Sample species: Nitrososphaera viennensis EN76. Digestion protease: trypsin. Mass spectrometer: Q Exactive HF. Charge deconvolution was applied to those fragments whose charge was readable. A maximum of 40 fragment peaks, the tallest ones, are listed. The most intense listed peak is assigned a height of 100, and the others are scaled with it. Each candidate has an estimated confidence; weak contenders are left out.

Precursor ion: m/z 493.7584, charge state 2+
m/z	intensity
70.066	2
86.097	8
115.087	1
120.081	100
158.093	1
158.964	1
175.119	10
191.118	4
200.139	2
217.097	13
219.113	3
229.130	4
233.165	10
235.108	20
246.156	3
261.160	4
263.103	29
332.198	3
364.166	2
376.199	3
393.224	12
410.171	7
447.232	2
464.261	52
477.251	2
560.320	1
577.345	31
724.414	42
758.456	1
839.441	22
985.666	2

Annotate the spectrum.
[(86.097, "imm. L/I"), (120.081, "imm. F"), (158.093, "y_1-NH3"), (175.119, "y_1"), (191.118, "internal-AF-CO"), (219.113, "internal-AF"), (229.130, "y_2-NH3"), (233.165, "internal-FL-CO"), (235.108, "a_2"), (246.156, "y_2"), (261.160, "internal-FL"), (263.103, "b_2"), (332.198, "internal-FLA"), (376.199, "y_3-NH3"), (393.224, "y_3"), (410.171, "b_3"), (447.232, "y_4-NH3"), (464.261, "y_4"), (560.320, "y_5-NH3"), (577.345, "y_5"), (724.414, "y_6"), (839.441, "y_7")]

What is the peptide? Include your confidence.
FDFLAFAR (confidence 0.99)

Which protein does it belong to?
Protein translocase subunit SecY (secY, A0A060HJD1), residues 65 to 72.